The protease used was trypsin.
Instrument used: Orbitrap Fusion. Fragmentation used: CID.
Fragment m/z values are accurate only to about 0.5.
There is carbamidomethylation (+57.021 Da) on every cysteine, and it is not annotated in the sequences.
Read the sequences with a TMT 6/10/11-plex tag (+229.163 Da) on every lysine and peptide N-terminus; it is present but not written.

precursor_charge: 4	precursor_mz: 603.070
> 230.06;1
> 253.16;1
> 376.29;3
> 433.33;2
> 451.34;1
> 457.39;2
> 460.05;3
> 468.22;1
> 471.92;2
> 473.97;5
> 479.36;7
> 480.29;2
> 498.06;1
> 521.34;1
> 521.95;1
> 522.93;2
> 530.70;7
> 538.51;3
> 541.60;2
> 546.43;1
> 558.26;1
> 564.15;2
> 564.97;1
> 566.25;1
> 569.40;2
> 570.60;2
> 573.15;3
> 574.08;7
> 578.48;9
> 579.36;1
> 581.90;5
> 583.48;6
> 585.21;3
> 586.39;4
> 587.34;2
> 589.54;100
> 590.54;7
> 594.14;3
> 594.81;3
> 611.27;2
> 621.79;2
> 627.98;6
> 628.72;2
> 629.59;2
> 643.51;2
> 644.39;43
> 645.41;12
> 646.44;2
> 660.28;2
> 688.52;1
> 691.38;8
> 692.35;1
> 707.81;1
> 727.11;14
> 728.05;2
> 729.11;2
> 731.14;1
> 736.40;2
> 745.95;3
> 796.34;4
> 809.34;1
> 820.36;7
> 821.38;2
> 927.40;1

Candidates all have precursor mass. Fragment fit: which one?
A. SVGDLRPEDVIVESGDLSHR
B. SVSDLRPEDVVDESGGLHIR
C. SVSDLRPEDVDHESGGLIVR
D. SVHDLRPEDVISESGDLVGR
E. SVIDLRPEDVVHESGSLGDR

E, namely SVIDLRPEDVVHESGSLGDR. The number of matched b and y ions is 5 for A, 6 for B, 6 for C, 9 for D and 17 for E.

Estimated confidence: 99%
What each peak is: 589.54: y16^3 | 644.39: b4 | 727.11: b11^2 | 645.41: b4 13C | 578.48: y11^2 | 691.38: y7 | 820.36: y8 | 586.39: y6-H2O | 457.39: b6^2 | 821.38: y8 13C | 692.35: y7 13C